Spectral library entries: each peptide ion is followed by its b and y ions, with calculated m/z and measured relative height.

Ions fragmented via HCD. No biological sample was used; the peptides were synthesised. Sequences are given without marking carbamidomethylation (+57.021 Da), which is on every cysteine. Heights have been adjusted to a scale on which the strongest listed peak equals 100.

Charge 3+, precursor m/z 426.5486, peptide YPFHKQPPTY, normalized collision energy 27
    182.08: 100 (y1)
    261.12: 10 (b2)
    273.13: 1 (b4++)
    283.13: 14 (y2)
    337.18: 1 (b5++)
    380.18: 12 (y3)
    401.21: 6 (b6++)
    408.19: 3 (b3)
    435.73: 31 (y7++)
    449.73: 31 (b7++)
    477.23: 41 (y4)
    498.26: 9 (b8++)
    509.26: 19 (y8++)
    545.25: 6 (b4)
    548.78: 78 (b9++)
    557.79: 93 (y9++)
    605.29: 1 (y5)
    673.35: 4 (b5)
    733.39: 10 (y6)
    801.40: 10 (b6)
    870.45: 12 (y7)
    898.46: 3 (b7)
    1017.52: 3 (y8)

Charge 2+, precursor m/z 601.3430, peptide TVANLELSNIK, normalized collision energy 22
    147.11: 5 (y1)
    201.12: 78 (b2)
    260.20: 3 (y2)
    272.16: 17 (b3)
    374.24: 7 (y3)
    386.20: 9 (b4)
    408.74: 1 (y7++)
    461.27: 17 (y4)
    465.77: 2 (y8++)
    499.29: 12 (b5)
    501.28: 18 (y9++)
    550.82: 4 (y10++)
    574.36: 20 (y5)
    628.33: 4 (b6)
    703.40: 42 (y6)
    741.41: 2 (b7)
    816.48: 18 (y7)
    828.45: 1 (b8)
    930.53: 25 (y8)
    942.49: 1 (b9)
    1001.56: 100 (y9)
    1055.57: 2 (b10)
    1100.63: 1 (y10)

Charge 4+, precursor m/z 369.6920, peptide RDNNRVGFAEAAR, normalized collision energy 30
    159.10: 2 (y3++)
    175.12: 100 (y1)
    246.16: 39 (y2)
    272.14: 6 (b2)
    317.19: 81 (y3)
    328.66: 16 (b5++)
    364.20: 4 (y10+++)
    378.20: 5 (b6++)
    406.71: 78 (b7++)
    446.24: 43 (y4)
    480.24: 76 (b8++)
    488.77: 4 (y9++)
    515.76: 41 (b9++)
    517.27: 8 (y5)
    580.28: 12 (b10++)
    812.41: 3 (b7)

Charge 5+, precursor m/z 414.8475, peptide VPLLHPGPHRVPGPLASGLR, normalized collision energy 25
    175.12: 10 (y1)
    197.13: 6 (b2)
    216.63: 9 (y4++)
    252.15: 4 (y5++)
    288.20: 8 (y2)
    345.22: 35 (y3)
    357.72: 6 (b7++)
    420.58: 31 (y12+++)
    432.26: 71 (y4)
    452.93: 9 (y13+++)
    453.27: 100 (b13+++)
    485.62: 8 (b14+++)
    503.29: 44 (y5)
    504.29: 16 (y15+++)
    523.31: 15 (b15+++)
    546.99: 4 (b16+++)
    549.98: 3 (y16+++)
    552.82: 2 (b10++)
    560.36: 4 (b5)
    587.67: 2 (y17+++)
    616.38: 6 (y6)
    625.37: 2 (y18+++)
    630.37: 29 (y12++)
    678.90: 5 (y13++)
    679.40: 35 (b13++)
    707.41: 2 (y14++)
    755.93: 6 (y15++)
    770.45: 4 (y8)
    784.46: 4 (b15++)

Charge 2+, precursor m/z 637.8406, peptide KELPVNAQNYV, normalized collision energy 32
    118.09: 13 (y1)
    258.14: 13 (b2)
    281.15: 42 (y2)
    341.20: 9 (b6++)
    371.23: 100 (b3)
    376.72: 17 (b7++)
    395.19: 6 (y3)
    468.28: 9 (b4)
    497.77: 19 (b9++)
    523.25: 4 (y4)
    567.35: 39 (b5)
    579.30: 15 (b10++)
    681.39: 33 (b6)
    708.33: 3 (y6)
    752.43: 31 (b7)
    880.49: 45 (b8)
    904.45: 14 (y8)
    994.53: 78 (b9)
    1157.59: 6 (b10)